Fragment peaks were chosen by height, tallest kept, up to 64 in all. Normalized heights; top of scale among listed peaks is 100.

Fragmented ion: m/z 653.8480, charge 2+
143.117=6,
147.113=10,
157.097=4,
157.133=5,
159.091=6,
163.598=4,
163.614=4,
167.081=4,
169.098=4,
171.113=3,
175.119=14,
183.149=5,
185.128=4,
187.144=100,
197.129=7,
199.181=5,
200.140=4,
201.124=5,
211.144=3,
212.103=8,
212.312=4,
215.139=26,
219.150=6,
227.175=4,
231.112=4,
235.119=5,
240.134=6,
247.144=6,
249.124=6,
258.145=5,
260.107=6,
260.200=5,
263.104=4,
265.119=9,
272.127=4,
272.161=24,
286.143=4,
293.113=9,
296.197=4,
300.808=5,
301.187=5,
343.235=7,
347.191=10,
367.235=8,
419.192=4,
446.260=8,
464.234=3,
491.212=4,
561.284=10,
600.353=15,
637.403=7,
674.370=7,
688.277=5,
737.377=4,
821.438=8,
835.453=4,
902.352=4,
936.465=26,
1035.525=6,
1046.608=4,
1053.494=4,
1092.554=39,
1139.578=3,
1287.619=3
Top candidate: TLGVDFIDVAT(+27.99)K (probable, 90%)
Modified residues: formylation on T11
Precursor error: -0.1 ppm
Intensity explained: 56%
Cleavages seen: 9 of 11
Peaks accounted for: 143.12 (int LG-CO); 147.11 (y1); 157.10 (int GV); 171.11 (int LG); 187.14 (a2); 197.13 (b2-H2O); 215.14 (b2); 258.15 (y2-H2O); 263.10 (int DF); 272.16 (b3); 347.19 (y3); 419.19 (int GVDF); 446.26 (y4); 491.21 (int DFID); 561.28 (y5); 674.37 (y6); 821.44 (y7); 936.47 (y8); 1035.53 (y9); 1092.55 (y10)

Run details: This one is from Rattus norvegicus. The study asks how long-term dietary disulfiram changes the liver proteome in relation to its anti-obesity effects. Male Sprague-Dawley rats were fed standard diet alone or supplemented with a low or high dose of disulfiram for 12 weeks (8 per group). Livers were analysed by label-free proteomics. Sample conditions: strain: Sprague-Dawley; material: liver; treatment: none (standard diet alone); dose: 0 mg/kg body weight; medium: standard diet; time: 12 weeks. Protease for the digest: trypsin. Spectra were recorded on Q Exactive using HCD fragmentation.